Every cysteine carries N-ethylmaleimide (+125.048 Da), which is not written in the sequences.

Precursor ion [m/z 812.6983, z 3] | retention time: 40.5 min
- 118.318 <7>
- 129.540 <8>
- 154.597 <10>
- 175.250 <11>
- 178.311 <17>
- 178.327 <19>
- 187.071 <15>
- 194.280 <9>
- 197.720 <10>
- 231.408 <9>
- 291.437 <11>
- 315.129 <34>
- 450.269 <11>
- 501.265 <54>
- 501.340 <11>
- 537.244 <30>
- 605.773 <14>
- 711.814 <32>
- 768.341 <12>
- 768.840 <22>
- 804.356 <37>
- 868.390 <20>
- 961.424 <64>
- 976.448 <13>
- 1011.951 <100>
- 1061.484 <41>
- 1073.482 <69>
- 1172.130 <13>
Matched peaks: 187.071: b2 | 315.129: b3 | 537.244: y11²⁺ | 605.773: y12²⁺ | 711.814: y14²⁺ | 768.840: y15²⁺ | 804.356: y16²⁺ | 868.390: y17²⁺ | 961.424: y18²⁺ | 976.448: y10 | 1011.951: y19²⁺ | 1061.484: y20²⁺ | 1073.482: y11
Candidates:
1) GEQVTWQANPDHPPSSATDADGR [very strong]
PTMs: none
Molecular formula: C101H150N32O39
Calculated mass: 2435.0738 Da
Intensity explained: 70%
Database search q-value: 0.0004
From protein: BY PROTMAP: gi|472581945|gb|EMS19653.1| zinc finger, Zim17-type [Rhodosporidium toruloides NP11] gi|647394992|emb|CDR36228.1| RHTO0S01e17040g1_1 [Rhodosporidium toruloides] (FGENESH: predicted gene_1.776, A0A0K3C8W3)
Location: 180-202
Measured neutral mass: 2435.073 Da

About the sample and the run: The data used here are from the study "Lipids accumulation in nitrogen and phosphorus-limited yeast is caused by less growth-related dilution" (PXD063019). Species listed for the study: Yarrowia lipolytica and Rhodotorula toruloides. Digestion was done with trypsin. Fragmentation = HCD.